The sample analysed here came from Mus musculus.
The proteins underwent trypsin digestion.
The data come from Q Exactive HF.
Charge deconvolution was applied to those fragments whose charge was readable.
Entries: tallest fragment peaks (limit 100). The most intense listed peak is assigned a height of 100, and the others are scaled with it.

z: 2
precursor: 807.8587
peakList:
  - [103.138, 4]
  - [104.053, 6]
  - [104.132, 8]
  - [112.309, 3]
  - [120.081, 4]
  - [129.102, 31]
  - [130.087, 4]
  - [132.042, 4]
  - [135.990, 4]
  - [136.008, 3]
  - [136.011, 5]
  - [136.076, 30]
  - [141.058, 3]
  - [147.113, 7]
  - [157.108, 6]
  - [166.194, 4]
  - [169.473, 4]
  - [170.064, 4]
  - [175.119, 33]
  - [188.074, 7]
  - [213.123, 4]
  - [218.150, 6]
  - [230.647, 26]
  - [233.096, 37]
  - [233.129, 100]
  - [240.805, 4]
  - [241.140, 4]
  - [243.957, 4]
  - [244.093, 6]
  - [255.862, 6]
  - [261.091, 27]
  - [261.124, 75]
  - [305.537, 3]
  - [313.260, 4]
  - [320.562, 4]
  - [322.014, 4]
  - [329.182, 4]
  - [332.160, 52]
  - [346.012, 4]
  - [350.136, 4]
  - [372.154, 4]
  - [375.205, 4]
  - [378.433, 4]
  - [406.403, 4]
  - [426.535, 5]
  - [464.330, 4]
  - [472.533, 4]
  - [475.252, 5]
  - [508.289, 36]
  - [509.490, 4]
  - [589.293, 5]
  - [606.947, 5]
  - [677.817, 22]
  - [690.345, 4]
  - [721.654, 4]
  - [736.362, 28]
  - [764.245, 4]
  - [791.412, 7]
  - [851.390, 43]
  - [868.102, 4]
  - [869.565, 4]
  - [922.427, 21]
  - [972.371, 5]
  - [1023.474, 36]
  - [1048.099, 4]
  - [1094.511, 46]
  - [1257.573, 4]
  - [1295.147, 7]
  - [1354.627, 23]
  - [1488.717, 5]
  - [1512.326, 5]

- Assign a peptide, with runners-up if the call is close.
  MEPYATADFNEQAK
Match confidence: confident
Also possible: none in contention

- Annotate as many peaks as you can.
  104.053: immonium M, 120.081: immonium F, 129.102: y1-H2O, 130.087: y1-NH3, 136.076: immonium Y, 147.113: y1, 218.150: y2, 233.096: a2, 261.091: b2, 329.182: y3-NH3, 332.160: int PYA, 372.154: int NEQ, 475.252: y4, 589.293: y5, 677.817: y12++, 736.362: y6, 851.390: y7, 922.427: y8, 1023.474: y9, 1094.511: y10, 1257.573: y11, 1354.627: y12

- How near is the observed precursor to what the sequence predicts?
  Error -0.2 ppm vs. calculated m/z 807.8589.

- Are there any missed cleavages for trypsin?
  Missed cleavages: none.

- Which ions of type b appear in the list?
  b2.